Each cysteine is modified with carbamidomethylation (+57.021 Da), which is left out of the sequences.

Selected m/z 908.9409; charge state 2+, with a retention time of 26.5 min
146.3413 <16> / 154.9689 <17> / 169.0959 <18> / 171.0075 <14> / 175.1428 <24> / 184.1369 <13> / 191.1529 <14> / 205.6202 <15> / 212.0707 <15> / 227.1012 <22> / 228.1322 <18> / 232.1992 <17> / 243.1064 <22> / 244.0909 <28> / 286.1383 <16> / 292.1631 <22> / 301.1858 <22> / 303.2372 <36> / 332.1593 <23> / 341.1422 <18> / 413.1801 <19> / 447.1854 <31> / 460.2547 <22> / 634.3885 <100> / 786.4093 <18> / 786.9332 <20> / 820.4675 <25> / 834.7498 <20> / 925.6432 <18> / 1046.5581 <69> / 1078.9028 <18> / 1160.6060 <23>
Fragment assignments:
175.1428,y1 +K(+28.03)
303.2372,y2 +K
634.3885,y5 +PAY
820.4675,y6 +W
1046.5581,y8 +PE
1160.6060,y9 +N
286.1383,b3 +ADV
332.1593,int(PAY)
341.1422,int(ENP)
413.1801,int(PEW)
460.2547,int(PAYK)
Proposed peptide: ADVQNENPEWPAYKK(+28.03) - 25%; or ADVQNENPEWPAYK(+28.03)K - 15%
Neutral mass: 1815.867 Da

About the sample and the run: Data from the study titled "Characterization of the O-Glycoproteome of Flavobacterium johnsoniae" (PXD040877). Material from Flavobacterium johnsoniae UW101 was analysed. The sample: strain: UW101; material: soluble fraction; extract: SDS-PAGE gel bands, trypsin digest. Protein digestion was performed with trypsin. The instrument in this experiment was Orbitrap Fusion Lumos.